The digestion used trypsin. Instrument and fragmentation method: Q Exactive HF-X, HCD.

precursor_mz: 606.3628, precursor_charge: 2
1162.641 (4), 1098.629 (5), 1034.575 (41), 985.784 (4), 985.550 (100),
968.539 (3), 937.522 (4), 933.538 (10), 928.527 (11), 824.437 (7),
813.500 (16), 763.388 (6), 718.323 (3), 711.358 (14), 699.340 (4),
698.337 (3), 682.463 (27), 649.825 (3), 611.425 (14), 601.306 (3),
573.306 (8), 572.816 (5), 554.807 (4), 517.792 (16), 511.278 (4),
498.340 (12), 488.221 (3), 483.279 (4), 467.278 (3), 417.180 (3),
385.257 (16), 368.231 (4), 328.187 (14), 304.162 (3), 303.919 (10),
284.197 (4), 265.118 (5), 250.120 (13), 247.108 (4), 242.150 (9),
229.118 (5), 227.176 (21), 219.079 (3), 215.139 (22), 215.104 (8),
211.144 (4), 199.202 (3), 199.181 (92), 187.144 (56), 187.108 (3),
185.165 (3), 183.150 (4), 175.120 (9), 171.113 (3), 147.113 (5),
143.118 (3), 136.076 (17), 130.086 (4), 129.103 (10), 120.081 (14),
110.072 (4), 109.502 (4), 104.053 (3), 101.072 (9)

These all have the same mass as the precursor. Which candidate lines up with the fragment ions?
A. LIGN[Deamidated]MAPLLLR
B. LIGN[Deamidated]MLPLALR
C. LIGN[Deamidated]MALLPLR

C fits best. Matched b and y ion counts: 10 for A, 8 for B and 12 for C.

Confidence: 99%
Ions assigned: y9 985.55; a2 199.18; y6 682.46; b2 227.18; y7 813.50; y3 385.26; y5 611.43; y4 498.34; y8 928.53; y1 175.12; a6 573.31; y10 1098.63; internal LP-CO 183.15; internal LP 211.14; b3 284.20; y3-NH3 368.23; b6 601.31; imm(M) 104.05; internal IG-CO 143.12; internal IG 171.11; internal IGN[Deamidated]M 417.18